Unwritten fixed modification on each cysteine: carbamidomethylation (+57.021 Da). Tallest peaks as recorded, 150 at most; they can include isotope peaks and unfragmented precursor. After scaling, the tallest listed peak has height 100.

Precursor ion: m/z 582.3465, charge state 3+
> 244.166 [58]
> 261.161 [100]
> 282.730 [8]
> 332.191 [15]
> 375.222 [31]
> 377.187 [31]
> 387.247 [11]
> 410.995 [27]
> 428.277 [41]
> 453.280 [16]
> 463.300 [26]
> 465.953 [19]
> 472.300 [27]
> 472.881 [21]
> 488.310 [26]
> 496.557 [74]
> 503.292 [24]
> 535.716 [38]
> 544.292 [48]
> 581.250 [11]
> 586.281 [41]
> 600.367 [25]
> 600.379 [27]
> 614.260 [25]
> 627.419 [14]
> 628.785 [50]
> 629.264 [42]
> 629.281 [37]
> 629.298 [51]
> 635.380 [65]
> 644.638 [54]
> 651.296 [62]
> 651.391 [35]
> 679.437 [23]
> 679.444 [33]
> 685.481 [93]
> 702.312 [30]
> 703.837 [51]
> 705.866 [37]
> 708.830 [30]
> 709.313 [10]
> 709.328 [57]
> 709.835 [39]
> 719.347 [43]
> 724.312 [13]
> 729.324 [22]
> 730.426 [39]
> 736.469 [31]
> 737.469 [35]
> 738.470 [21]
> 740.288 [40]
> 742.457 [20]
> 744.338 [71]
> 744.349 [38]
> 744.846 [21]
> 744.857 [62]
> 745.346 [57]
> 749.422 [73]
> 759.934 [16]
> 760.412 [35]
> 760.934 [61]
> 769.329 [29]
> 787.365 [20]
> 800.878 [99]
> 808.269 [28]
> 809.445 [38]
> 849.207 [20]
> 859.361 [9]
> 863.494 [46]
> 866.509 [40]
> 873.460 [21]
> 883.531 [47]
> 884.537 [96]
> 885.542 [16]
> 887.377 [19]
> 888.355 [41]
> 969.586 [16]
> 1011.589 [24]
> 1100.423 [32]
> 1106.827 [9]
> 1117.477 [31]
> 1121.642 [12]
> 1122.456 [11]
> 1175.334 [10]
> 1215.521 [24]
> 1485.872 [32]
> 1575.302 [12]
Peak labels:
- y3+, 375.222
- y4+, 488.310
- y5+, 635.380
- y6+, 749.422
- y14++, 759.934
- b7+, 679.444
- b8+, 736.469
- b9+, 883.531
- b14+, 1485.872
- b9-NH3+, 866.509
Proposed peptides:
1) ILKPGGIGFINFIDIK (90%)
Modified residues: none
Calculated monoisotopic mass: 1744.0287 Da
Mass error: -6.3 ppm
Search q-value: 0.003
Precursor neutral mass: 1744.018 Da

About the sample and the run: The biological material was derived from Candidatus Lokiarchaeum ossiferum. Experimental condition: material: formaldehyde-crosslinked cell lysate; treatment: anti-Lokiactin antibody pull-down; extract: immunoprecipitation, on-bead digest. The proteins underwent trypsin digestion. For these measurements the instrument was timsTOF HT.